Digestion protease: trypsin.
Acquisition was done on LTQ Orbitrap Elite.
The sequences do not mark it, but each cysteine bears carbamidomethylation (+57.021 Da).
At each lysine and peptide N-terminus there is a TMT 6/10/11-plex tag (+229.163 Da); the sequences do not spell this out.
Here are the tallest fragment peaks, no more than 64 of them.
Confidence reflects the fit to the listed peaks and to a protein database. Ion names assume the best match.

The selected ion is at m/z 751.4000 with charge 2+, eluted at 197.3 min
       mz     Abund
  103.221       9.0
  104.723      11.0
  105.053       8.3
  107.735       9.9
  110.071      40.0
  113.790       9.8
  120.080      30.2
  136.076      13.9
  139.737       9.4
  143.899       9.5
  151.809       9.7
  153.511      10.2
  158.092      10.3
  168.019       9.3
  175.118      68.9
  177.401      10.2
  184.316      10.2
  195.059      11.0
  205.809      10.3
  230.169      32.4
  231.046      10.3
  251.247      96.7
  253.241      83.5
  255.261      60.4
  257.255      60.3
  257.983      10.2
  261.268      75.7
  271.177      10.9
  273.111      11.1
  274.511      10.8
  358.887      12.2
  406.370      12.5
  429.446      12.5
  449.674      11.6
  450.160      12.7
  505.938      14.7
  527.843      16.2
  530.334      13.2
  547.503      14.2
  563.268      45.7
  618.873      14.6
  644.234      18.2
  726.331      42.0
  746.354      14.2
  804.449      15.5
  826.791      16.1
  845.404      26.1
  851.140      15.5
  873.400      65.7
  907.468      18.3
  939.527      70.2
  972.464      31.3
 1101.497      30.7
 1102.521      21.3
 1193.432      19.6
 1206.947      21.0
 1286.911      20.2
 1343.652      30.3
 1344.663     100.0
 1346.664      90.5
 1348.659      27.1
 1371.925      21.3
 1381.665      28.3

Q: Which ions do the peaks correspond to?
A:
y(1)	175.118
y(4)	530.334
y(7)	939.527
b(3)	563.268
b(4)	726.331
b(5)	873.400
b(6)	972.464
y(1)-NH3	158.092
y(2)-NH3	271.177
a(5)	845.404
immonium F	120.080
immonium Y	136.076
tag ion	230.169

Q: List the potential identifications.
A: SMDYFVELLR [confident, 99%]

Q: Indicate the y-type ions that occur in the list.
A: y1, y4 and y7.

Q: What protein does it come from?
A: Dynactin 1 (MGAL_10B052977, A0A8B6EGU4), residues 1346 to 1355 (shared; other genes: 1).

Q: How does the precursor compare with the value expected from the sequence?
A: Against the calculated m/z of 751.3997, the error is +0.3 ppm.

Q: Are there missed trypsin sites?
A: There are none.